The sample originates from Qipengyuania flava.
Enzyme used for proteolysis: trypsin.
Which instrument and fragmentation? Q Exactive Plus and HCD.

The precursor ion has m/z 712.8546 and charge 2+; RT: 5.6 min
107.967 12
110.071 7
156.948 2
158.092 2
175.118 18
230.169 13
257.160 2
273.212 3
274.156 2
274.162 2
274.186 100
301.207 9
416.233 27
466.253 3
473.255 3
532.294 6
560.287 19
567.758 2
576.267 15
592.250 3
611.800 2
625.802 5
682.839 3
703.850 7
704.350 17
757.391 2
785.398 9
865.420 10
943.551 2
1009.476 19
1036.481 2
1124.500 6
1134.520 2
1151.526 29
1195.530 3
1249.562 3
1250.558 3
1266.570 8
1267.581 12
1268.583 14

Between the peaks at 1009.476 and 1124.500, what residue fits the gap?
The two peaks differ by 115.024; this matches aspartate (D), residue mass 115.027.

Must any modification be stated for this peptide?
Yes: a TMT 6/10/11-plex tag on the N-terminus.

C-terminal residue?
Arginine, symbol R.

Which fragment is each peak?
imm(H) at 110.07, y1-NH3 at 158.09, y1 at 175.12, tag ion at 230.17, y2-NH3 at 257.16, a1 at 273.21, y2 at 274.19, b1 at 301.21, b2 at 416.23, b3 at 473.26, a4 at 532.29, b4 at 560.29, b10-NH3^2+ at 567.76, b10^2+ at 576.27, b11^2+ at 625.80, precursor-H2O^2+ at 703.85, b7 at 785.40, y8 at 865.42, y10 at 1009.48, y11 at 1124.50, b10 at 1151.53

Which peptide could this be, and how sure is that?
[+229.1629]-ADGSPGAHNDVR (99%)